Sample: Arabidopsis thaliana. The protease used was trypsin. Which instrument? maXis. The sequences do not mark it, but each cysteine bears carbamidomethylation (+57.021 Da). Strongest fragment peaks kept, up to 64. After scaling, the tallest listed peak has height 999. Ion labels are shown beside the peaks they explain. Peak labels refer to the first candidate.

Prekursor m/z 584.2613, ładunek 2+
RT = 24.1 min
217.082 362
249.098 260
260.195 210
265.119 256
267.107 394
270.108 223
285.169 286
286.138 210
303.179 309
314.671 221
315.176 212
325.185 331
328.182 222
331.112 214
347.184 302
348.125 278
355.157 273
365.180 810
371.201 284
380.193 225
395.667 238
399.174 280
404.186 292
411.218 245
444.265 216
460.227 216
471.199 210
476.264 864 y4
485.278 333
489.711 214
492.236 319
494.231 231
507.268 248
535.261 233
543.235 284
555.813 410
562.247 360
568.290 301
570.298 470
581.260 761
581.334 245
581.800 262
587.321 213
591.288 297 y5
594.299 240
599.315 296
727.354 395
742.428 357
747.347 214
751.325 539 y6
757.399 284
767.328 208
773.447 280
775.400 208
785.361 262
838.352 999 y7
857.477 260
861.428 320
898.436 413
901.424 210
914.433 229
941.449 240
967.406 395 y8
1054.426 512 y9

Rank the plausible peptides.
1) LSESCDAMVR, 99%

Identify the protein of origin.
Protein FAR1-RELATED SEQUENCE 3 (FRS3, Q9ZVC9), residues 104 to 113; it is shared, with other genes numbering 3.